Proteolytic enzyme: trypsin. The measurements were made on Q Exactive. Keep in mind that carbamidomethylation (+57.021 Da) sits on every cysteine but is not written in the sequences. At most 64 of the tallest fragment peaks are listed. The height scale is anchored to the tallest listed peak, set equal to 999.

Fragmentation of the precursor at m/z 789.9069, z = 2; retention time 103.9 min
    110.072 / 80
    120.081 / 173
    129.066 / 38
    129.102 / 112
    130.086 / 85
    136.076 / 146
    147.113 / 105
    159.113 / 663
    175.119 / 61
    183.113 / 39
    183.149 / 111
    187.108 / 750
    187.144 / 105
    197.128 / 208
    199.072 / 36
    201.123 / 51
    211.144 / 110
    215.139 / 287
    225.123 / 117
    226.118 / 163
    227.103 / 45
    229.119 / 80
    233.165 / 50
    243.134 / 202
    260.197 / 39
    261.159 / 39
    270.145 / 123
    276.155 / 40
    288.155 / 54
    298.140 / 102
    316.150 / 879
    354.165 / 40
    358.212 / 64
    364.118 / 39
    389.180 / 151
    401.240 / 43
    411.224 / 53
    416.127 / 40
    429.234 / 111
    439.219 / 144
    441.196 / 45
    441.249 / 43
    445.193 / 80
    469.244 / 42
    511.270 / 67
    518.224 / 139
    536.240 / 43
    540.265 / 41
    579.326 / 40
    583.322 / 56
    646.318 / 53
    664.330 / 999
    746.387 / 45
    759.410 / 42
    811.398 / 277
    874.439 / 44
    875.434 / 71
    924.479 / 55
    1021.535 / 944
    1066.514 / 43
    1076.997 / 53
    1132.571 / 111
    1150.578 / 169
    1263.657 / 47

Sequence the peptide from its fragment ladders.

The 2+ precursor ion, m/z 789.9069, has neutral mass 1577.799 Da.

y ions: C-terminus first, starting mass water plus a proton (19.018):
y1 147.113: +128.095 = K
y2 276.155: +129.042 = E
y3 439.219: +163.064 = Y
y5 664.330: +225.111 = a mass that would fit P + Q
y6 811.398: +147.068 = F
y7 924.479: +113.081 = L/I
y8 1021.535: +97.056 = P
y9 1150.578: +129.043 = E
y10 1263.657: +113.079 = L/I
From the last y ion to the intact peptide (MH+): 315.15 = a gap of unknown composition

b series from the N-terminal end, starting value H+ (1.007):
b2 187.108: +186.101 = a mass that would fit S + V
b3 316.150: +129.042 = E
b4 429.234: +113.084 = L/I

From these steps alone: <gap 186.101>ELEPLF<gap 225.111>YEK. L is written for L/I.

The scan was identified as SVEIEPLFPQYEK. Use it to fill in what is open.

186.101 Da is SV, whose residues add up to 186.100.
225.111 Da is PQ, whose residues add up to 225.111.
Its calculated mass is 1577.798 Da, and the precursor gives 1577.799.

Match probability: 99%
Peak assignments: [(664.330, "y5"), (1021.535, "y8"), (316.150, "b3"), (187.108, "b2"), (159.113, "a2"), (215.139, "EI-CO internal"), (811.398, "y6"), (243.134, "EI internal"), (120.081, "imm F"), (1150.578, "y9"), (226.118, "PQ internal"), (389.180, "PQY internal"), (136.076, "imm Y"), (439.219, "y3"), (518.224, "PQYE internal"), (225.123, "EI-H2O internal"), (129.102, "y1-H2O"), (183.149, "PL-CO internal"), (429.234, "b4"), (1132.571, "y9-H2O"), (211.144, "PL internal"), (147.113, "y1"), (298.140, "b3-H2O"), (130.086, "y1-NH3"), (229.119, "VE internal"), (511.270, "y8^2"), (358.212, "PLF internal"), (583.322, "PLFPQ internal"), (924.479, "y7"), (288.155, "a3"), (411.224, "b4-H2O"), (646.318, "y5-H2O"), (201.123, "VE-CO internal"), (233.165, "LF-CO internal"), (1263.657, "y10"), (227.103, "EP internal"), (746.387, "y12^2"), (401.240, "a4"), (540.265, "b5-H2O"), (276.155, "y2"), (261.159, "LF internal")]